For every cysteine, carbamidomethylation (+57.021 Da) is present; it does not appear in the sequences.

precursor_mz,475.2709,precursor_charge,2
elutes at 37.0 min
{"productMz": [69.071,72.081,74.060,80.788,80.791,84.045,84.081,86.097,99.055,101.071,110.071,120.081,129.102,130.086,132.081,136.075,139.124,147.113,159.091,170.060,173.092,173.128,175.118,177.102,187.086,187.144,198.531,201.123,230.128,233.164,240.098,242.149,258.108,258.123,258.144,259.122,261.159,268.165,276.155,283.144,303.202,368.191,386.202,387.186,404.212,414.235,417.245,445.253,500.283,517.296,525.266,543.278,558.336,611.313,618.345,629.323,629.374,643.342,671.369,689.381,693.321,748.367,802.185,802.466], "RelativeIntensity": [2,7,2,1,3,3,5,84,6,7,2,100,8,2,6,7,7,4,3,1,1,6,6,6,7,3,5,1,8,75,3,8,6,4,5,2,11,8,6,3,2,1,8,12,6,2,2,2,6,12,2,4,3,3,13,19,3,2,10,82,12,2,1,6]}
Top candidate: FIATLQEK - 99%
Calculated mass: 948.5280 Da
Bond coverage: 7 of 7
Species: Schistosoma mansoni
Measured neutral mass: 948.527 Da
Residues whose order the peaks leave open: none
Ions assigned: imm T (74.060) | imm E-H2O (84.045) | imm K-NH3 (84.081) | imm L/I (86.097) | imm Q (101.071) | imm F (120.081) | y(1)-H2O (129.102) | y(1)-NH3 (130.086) | y(1) (147.113) | int(AT) (173.092) | a(2) (233.164) | int(QE-H2O) (240.098) | int(LQ) (242.149) | int(QE) (258.108) | y(2)-H2O (258.144) | b(2) (261.159) | y(2) (276.155) | y(3)-H2O (386.202) | y(3)-NH3 (387.186) | y(3) (404.212) | int(ATLQ) (414.235) | y(4) (517.296) | y(5) (618.345) | y(6)-H2O (671.369) | y(6) (689.381) | y(7) (802.466)

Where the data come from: Species: Schistosoma mansoni. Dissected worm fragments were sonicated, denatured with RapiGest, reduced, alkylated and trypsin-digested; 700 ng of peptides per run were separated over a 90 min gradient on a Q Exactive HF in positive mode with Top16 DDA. The sample: material: esophageal fragment of adult worm; time: adult, 45 days after mouse infection. Protein digestion was performed with trypsin. Note that the instrument was Q Exactive HF.